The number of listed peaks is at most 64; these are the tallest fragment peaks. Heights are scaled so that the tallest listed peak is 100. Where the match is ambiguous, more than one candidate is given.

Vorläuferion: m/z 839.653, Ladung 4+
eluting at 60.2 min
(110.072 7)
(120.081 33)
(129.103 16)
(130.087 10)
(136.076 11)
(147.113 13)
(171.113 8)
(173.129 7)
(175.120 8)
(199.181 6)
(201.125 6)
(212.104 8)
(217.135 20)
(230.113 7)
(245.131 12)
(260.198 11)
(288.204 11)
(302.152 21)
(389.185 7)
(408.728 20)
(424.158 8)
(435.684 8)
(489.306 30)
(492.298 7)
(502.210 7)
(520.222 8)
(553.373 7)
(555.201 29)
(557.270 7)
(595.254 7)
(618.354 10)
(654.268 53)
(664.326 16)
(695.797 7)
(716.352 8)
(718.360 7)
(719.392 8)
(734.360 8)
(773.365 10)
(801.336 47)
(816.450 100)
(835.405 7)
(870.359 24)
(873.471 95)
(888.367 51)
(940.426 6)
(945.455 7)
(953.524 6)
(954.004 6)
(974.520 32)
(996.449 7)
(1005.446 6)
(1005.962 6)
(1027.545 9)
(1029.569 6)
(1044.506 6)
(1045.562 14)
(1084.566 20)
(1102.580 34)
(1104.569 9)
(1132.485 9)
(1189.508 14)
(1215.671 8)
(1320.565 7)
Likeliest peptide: HDGNMVFSPFGMSLAM(ox)TGLMLGATGPTETQIK
Confidence in the match: low
Close rivals: HDGNMVFSPFGMSLAMTGLM(ox)LGATGPTETQIK, very low; HDGNMVFSPFGM(ox)SLAMTGLMLGATGPTETQIK, very low
Species: Homo sapiens
Interpreted peaks, assuming the first: y1 +K = 147.113; y2 +I = 260.198; y4 +TQ = 489.306; y5 +E = 618.354; y6 +T = 719.392; y7 +P = 816.450; y7²⁺ = 408.728; y8 +G = 873.471; y9 +T = 974.520; y10 +A = 1045.562; y11 +G = 1102.580; y12 +L = 1215.671; b4 = 424.158; b5 +M = 555.201; b6 +V = 654.268; b7 +F = 801.336; b8 +S = 888.367; b10 +PF = 1132.485; b11 +G = 1189.508; b11²⁺ = 595.254; b12 +M = 1320.565; b19²⁺ = 1005.446; y1-H2O = 129.103; y1-NH3 = 130.087; y10-H2O = 1027.545; y11-H2O = 1084.566; b8-H2O = 870.359; b8-H2O²⁺ = 435.684; b19-H2O²⁺ = 996.449; prec-NH3⁴⁺ = 835.405; int GL = 171.113; int SL-CO = 173.129; int SL = 201.125; int TQ-H2O = 212.104; int PF-CO = 217.135; int TQ = 230.113; int PF = 245.131; int PFG = 302.152; int SPFG = 389.185; int PFGMS = 520.222; immonium H = 110.072; immonium F = 120.081

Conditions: The sample analysed here came from Homo sapiens. The proteins underwent trypsin digestion. How were the ions fragmented? By HCD.